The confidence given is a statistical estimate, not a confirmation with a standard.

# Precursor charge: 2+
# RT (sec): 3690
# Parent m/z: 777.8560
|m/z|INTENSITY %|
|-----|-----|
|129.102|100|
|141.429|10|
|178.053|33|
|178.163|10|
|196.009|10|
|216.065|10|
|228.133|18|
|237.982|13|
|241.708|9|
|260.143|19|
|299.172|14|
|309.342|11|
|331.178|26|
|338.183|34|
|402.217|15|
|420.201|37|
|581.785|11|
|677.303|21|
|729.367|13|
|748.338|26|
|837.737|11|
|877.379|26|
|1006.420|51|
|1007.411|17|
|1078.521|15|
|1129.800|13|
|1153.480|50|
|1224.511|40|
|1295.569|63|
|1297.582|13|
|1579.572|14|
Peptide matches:
1) MKAAFEEAAADMGGR (very strong, 99%)
Modifications: none; Chemical formula: C64H103N19O22S2; Cleavages seen: 8 of 14; Protein: Deacylase (BATR1942_10265, A0ABM5LYL4); Protein positions: 263-277; Order not shown by the fragments: M1-K2, A9-D11, M12-R15
Peak annotations: 1295.569 = y13 | 1006.420 = y10 | 1153.480 = y11 | 1224.511 = y12 | 420.201 = y4 | 877.379 = y9 | 748.338 = y8 | 331.178 = b3 | 677.303 = y7 | 260.143 = b2 | 402.217 = b4

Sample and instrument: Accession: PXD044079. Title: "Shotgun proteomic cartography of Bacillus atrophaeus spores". Sample source (organism): Bacillus atrophaeus ATCC 9372. Sample conditions: strain: ATCC 9372; material: spores; extract: SDS-PAGE single band, trypsin digest. Digestion of the proteins employed trypsin. Measured on Q Exactive HF.